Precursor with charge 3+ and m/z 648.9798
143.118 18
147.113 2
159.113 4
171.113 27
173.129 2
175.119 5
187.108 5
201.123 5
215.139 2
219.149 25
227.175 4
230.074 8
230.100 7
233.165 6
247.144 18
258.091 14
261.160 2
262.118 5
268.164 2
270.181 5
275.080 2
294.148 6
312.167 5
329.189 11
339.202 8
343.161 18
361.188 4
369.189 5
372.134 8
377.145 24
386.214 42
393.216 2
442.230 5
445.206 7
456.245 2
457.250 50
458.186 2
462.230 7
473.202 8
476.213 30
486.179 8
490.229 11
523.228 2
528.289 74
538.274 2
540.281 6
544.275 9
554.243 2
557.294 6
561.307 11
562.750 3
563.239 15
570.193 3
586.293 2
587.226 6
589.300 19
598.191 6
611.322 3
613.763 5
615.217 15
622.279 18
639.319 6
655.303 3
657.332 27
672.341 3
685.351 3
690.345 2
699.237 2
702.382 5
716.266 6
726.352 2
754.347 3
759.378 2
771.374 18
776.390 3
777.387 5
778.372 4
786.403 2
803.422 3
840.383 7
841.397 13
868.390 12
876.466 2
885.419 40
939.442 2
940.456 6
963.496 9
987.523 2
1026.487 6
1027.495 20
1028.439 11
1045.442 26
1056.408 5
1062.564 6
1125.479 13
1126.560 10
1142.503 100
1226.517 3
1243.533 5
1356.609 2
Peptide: VFNDIITPC[+57.0215]NNEAAGPGR
Conf.: 99%
Not ruled out: n/a
Mods: carbamidomethylation on C9; Elemental formula: C82H129N25O28S; Theoretical neutral mass: 1943.9160 Da; Cleavages seen: 15 of 17; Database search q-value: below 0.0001; Organism: Sordaria macrospora; Neutral mass: 1943.918 Da; Order not fixed by the main ion series: V1-F2, P16-G17
Peak labels: 175.119 [y1]; 215.139 [internal IT]; 219.149 [a2]; 227.175 [internal II]; 247.144 [b2]; 258.091 [internal PC[+57.0215]]; 262.118 [internal FN]; 275.080 [internal C[+57.0215]N]; 312.167 [y3-NH3]; 329.189 [y3]; 343.161 [internal NDI]; 361.188 [b3]; 369.189 [y4-NH3]; 372.134 [internal PC[+57.0215]N]; 377.145 [internal FND]; 386.214 [y4]; 456.245 [internal NDII]; 457.250 [y5]; 476.213 [b4]; 486.179 [internal PC[+57.0215]NN]; 490.229 [internal FNDI]; 523.228 [y10++]; 528.289 [y6]; 561.307 [a5]; 562.750 [y11-H2O++]; 563.239 [y11-NH3++]; 589.300 [b5]; 613.763 [y12-NH3++]; 615.217 [internal PC[+57.0215]NNE]; 622.279 [y12++]; 639.319 [y7-H2O]; 657.332 [y7]; 685.351 [b6-NH3]; 702.382 [b6]; 726.352 [y14-H2O++]; 754.347 [y8-NH3]; 771.374 [y8]; 786.403 [b7-NH3]; 803.422 [b7]; 868.390 [y9-NH3]; 885.419 [y9]; 1045.442 [y10]; 1125.479 [y11-NH3]; 1142.503 [y11]; 1226.517 [y12-NH3]; 1243.533 [y12]
Probably co-isolated: AVVSVNDAFVM[+15.9949]K [z=2] - 147.113 [y1]; 171.113 [b2]; 270.181 [b3]; 294.148 [y2]; 393.216 [y3]; 540.281 [y4]; 611.322 [y5]; 1026.487 [y9]

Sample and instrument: Sample: Sordaria macrospora. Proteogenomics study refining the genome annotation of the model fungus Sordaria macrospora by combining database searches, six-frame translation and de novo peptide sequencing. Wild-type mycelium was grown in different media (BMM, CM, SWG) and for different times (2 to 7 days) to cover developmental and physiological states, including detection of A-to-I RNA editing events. Enzymatic digestion was performed using trypsin.